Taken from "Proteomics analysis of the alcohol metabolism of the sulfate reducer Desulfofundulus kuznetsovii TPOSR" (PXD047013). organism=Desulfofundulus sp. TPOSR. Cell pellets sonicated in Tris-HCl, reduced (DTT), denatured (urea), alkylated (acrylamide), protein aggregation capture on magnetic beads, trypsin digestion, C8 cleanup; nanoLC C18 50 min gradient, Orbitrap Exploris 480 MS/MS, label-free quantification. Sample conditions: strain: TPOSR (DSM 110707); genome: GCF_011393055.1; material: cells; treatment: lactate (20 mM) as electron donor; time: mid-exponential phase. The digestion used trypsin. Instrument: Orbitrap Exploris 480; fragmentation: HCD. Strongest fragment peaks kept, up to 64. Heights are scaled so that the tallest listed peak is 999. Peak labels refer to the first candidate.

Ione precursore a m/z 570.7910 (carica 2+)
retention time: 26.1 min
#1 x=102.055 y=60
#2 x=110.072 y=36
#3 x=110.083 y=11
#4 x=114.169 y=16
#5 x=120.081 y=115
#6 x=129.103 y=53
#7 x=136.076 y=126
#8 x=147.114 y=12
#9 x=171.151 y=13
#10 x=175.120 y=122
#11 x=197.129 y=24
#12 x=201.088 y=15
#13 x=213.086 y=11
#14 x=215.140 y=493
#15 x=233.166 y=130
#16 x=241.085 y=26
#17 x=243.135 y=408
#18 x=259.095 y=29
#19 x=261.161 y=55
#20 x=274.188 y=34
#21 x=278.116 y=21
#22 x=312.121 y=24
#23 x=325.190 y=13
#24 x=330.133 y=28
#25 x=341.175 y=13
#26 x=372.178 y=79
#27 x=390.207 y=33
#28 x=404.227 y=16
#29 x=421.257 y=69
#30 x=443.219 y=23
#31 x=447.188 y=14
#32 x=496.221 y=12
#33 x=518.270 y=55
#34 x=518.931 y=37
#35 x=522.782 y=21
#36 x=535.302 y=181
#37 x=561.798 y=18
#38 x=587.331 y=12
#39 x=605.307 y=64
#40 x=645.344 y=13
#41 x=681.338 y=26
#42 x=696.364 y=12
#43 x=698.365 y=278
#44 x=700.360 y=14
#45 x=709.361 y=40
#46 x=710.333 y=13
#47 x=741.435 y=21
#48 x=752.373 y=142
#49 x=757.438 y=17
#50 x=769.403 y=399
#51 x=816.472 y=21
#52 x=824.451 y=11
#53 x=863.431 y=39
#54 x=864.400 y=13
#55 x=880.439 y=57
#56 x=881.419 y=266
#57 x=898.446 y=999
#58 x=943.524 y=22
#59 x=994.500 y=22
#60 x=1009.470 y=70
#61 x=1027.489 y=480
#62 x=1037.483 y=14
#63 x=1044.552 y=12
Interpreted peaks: 898.446 [y7], 215.140 [a2], 1027.489 [y8], 243.135 [b2], 769.403 [y6], 698.365 [y5], 881.419 [y7-NH3], 535.302 [y4], 752.373 [y6-NH3], 136.076 [imm(Y)], 175.120 [y1], 120.081 [imm(F)], 372.178 [b3], 1009.470 [y8-H2O], 421.257 [y3], 102.055 [imm(E)], 880.439 [y7-H2O], 518.270 [y4-NH3], 274.188 [y2], 259.095 [int. EE], 330.133 [int. EEA], 681.338 [y5-NH3], 241.085 [int. EE-H2O], 312.121 [int. EEA-H2O], 443.219 [b4], 278.116 [int. YN], 404.227 [y3-NH3], 201.088 [int. EA], 341.175 [y5-NH3²⁺], 496.221 [int. AYNF]
Peptide: IEEAYNFVR (secure, 99%)
Elemental formula: C52H77N13O16 | Monoisotopic mass: 1139.5611 Da | Error: +5.5 ppm | Backbone bonds with an ion: 8 of 8 | Precursor neutral mass: 1139.567 Da